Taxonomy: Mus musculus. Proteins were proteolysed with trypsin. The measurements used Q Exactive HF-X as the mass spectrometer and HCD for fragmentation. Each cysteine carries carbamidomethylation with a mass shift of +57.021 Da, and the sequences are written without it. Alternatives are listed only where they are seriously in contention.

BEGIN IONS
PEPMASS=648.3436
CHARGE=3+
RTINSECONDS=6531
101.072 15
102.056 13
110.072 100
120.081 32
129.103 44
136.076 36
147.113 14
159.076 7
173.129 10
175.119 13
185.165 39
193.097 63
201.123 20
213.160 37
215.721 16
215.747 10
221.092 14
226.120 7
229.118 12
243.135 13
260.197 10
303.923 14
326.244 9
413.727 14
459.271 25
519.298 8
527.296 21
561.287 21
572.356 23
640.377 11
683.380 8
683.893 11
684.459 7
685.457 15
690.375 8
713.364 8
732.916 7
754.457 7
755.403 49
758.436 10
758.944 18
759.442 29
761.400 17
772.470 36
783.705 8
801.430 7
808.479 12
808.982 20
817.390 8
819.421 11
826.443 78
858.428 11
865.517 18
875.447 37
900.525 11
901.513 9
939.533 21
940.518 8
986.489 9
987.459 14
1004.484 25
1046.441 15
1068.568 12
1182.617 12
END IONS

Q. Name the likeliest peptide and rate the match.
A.
* ARDAILDALENLSGDELK [near certain, 99%]

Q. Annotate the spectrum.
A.
mz,ion
102.056,imm. E
129.103,y1-18
147.113,y1
260.197,y2
413.727,b8(2+)
527.296,b5
561.287,y5
640.377,b6
755.403,b7
761.400,y7
826.443,b8
858.428,y16(2+)
875.447,y8
939.533,b9
986.489,y9-18
987.459,y9-17
1004.484,y9
1068.568,b10
1182.617,b11